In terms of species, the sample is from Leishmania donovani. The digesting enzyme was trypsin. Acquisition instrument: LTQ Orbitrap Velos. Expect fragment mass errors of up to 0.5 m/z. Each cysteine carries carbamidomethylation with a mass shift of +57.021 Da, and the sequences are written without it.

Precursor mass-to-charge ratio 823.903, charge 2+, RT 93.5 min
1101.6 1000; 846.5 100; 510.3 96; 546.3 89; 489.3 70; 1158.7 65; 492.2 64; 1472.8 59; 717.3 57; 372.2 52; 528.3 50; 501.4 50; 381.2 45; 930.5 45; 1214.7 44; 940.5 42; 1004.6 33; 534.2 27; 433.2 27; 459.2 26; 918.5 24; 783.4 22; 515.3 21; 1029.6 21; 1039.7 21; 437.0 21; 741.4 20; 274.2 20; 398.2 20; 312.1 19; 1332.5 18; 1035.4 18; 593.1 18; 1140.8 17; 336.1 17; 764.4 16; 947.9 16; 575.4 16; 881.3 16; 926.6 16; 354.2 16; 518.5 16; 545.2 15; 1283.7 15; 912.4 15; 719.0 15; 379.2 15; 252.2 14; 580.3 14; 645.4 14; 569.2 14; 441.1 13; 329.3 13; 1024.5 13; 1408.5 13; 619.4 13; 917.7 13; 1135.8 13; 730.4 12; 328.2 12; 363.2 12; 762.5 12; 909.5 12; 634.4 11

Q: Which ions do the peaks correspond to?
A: y4 at 489.3, y6 +VE at 717.3, y7 +E at 846.5, y8^2 +A at 459.2, y9 +S at 1004.6, y10 +P at 1101.6, y11 +L at 1214.7, b4 at 433.2, b5 +L at 546.3, b7 +PS at 730.4, b9 +AE at 930.5, b10 +V at 1029.6, b11 +E at 1158.7, b5-18 at 528.3, b8-18 at 783.4

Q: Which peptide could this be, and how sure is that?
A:
* SSEELPSAEVESQVR [0.99]

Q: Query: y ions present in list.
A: y4, y6, y7, y8, y9, y10 and y11.

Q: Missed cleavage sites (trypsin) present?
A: No, none.

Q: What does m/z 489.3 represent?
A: The ion y4 gives the peak at m/z 489.3; it corresponds to the last 4 residues (SQVR), charge 1+.

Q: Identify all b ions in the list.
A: b4, b5, b7, b9, b10 and b11.